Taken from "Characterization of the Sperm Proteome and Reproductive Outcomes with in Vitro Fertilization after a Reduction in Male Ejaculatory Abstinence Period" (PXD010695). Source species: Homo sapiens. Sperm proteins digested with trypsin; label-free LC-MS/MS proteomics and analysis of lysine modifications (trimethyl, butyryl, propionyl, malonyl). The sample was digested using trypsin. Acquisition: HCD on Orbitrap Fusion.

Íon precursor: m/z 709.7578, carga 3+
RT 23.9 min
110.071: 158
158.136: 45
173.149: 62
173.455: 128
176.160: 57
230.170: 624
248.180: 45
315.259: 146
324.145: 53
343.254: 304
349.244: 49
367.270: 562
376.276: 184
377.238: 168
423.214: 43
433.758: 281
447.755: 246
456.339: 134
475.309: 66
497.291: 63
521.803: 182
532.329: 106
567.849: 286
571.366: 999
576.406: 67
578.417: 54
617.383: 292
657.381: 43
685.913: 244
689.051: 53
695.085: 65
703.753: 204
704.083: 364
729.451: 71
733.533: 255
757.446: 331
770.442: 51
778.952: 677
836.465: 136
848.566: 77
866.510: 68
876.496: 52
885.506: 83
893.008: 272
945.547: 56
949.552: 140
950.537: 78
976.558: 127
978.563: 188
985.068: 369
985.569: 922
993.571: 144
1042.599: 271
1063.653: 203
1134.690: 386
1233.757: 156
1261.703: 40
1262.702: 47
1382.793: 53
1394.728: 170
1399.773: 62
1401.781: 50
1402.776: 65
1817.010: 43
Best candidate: [+229.1629]-ILDWHVANTDK[+229.1629]K[+229.1629] (confidence 0.99)
Calculated mass: 2126.2457 Da | Matched intensity: 67% | Bonds covered: 11 of 11 | Measured neutral mass: 2126.252 Da | Order not shown by the fragments: none
Assigned peaks: 571.37 b3, 778.95 y9(2+), 230.17 cleaved tag, 367.27 y2(2+), 1134.69 y6, 704.08 precursor-NH3(3+), 757.45 b4, 343.25 b1, 617.38 y7(2+), 567.85 y6(2+), 893.01 y11(2+), 733.53 y2, 447.76 b5(2+), 685.91 y8(2+), 703.75 precursor-H2O(3+), 1063.65 y5, 376.28 y1, 1394.73 b10, 110.07 immonium H, 1233.76 y7, 315.26 a1, 993.57 b6, 836.47 y10(2+), 456.34 b2, 532.33 y5(2+), 848.57 y3, 729.45 a4, 475.31 y4(2+), 497.29 b6(2+), 324.15 int. WH, 876.50 b11(2+), 770.44 y9-NH3(2+), 423.21 int. WHV